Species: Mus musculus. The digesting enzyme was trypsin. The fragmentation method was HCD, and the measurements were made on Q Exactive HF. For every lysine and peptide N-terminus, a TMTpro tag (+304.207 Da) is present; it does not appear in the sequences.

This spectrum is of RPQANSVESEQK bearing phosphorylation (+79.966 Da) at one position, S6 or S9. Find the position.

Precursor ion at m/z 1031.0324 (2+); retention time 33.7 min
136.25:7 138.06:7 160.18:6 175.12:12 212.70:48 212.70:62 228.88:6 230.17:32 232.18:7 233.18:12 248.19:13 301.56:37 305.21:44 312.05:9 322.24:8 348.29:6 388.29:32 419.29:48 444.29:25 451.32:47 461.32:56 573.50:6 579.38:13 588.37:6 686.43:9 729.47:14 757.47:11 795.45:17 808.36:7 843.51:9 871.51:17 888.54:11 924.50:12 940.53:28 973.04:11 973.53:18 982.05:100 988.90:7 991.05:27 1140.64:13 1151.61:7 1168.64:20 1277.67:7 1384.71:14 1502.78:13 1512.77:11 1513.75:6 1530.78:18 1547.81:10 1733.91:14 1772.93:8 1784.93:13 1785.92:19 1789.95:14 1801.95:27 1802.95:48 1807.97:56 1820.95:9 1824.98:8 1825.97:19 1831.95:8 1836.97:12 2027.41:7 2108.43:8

The site that agrees with y4 at 795.45 and y5 at 924.50 is S6 and not S9. Modification site S6, peptide RPQANS(ph)VESEQK.

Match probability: 0.99
Identified fragments: 982.05 precursor-H3PO4^2, 461.32 b1, 451.32 y1, 305.21 cleaved tag, 940.53 b6-H3PO4, 1168.64 b8-H3PO4, 795.45 y4, 871.51 b5, 1384.71 b10-H3PO4, 729.47 a4, 1502.78 y11-H3PO4, 579.38 y2, 924.50 y5, 1512.77 b11-H3PO4, 757.47 b4, 843.51 a5, 686.43 b3, 1277.67 y9-H3PO4